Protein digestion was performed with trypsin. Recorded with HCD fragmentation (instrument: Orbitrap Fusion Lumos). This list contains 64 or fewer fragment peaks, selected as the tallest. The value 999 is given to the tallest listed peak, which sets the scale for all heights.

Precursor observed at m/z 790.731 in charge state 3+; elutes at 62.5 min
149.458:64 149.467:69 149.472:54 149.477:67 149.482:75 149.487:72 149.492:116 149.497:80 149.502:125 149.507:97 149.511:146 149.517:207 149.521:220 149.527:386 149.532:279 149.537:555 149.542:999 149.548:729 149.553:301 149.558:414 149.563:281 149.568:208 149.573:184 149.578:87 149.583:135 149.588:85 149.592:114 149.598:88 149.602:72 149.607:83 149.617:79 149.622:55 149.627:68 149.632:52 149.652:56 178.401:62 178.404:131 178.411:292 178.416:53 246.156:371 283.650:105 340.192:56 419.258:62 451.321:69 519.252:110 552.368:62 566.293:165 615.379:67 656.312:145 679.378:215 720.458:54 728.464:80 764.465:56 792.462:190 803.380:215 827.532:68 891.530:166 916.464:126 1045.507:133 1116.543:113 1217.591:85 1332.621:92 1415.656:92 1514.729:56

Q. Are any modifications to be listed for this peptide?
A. Modified: yes (a TMTpro tag on the N-terminus, oxidation on M2 and oxidation on M6).

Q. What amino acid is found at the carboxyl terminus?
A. That is arginine (R).

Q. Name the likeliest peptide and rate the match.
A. [+304.2071]-NM[+15.9949]LLVM[+15.9949]DTAEIFHSADAR
Match confidence: secure

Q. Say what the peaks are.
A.
246.156  y(2)
419.258  b(1)
519.252  y(5)
566.293  b(2)
615.379  b(3)-CH4SO
656.312  y(6)
679.378  b(3)
728.464  b(4)-CH4SO
764.465  a(4)
792.462  b(4)
803.380  y(7)
827.532  b(5)-CH4SO
891.530  b(5)
916.464  y(8)
1045.507  y(9)
1116.543  y(10)
1217.591  y(11)
1332.621  y(12)
1415.656  y(13)-CH4SO
1514.729  y(14)-CH4SO

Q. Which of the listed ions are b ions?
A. b1, b2, b3, b4 and b5.

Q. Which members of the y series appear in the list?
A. y2, y5, y6, y7, y8, y9, y10, y11 and y12.